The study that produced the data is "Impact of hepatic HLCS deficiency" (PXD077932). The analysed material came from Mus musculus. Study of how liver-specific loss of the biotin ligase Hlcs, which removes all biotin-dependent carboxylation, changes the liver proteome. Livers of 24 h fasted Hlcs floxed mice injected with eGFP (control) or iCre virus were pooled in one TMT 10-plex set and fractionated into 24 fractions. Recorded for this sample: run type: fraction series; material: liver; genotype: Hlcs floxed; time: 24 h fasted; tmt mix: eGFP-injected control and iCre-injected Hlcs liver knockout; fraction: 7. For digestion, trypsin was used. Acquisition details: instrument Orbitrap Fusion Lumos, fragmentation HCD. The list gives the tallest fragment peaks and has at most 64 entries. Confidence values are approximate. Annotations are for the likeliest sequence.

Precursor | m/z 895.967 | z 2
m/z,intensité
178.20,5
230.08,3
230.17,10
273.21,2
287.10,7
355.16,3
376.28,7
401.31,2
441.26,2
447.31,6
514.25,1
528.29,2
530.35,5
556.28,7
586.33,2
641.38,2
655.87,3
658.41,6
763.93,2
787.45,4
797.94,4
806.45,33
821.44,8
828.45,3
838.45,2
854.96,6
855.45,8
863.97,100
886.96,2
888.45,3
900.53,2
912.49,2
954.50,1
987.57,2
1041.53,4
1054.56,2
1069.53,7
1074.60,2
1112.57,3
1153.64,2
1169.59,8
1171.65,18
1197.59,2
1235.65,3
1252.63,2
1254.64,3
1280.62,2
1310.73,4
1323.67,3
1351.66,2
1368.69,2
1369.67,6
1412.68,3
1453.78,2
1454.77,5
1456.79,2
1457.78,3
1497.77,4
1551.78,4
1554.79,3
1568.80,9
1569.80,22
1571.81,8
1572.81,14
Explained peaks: y1 376.28, y2 447.31, y9 1235.65, y13(2+) 838.45, b2 230.08, b3 287.10, b5 556.28, b10 1069.53, b11 1197.59, y3-64 530.35, y4-64 658.41, y5-64 787.45, y6-64 900.53, y7-64 987.57, y8-64 1074.60, y9-64 1171.65, y13-64(2+) 806.45, b12-64 1280.62, b13-64 1351.66, a5 528.29, a10 1041.53, a11 1169.59, prec-64(2+) 863.97, prec-18(2+) 886.96, tag ion 230.17
Best match: DNGIRPSSLEQM(ox)AK(tmt)
Certainty: 90%
Not ruled out: -
Modified residues: oxidation on M12 and a TMT 6/10/11-plex tag on K14; Theoretical neutral mass: 1789.9195 Da; Cleavages seen: 8 of 13; Protein match: Trifunctional enzyme subunit beta, mitochondrial (Hadhb, Q99JY0); Position in protein: 279-292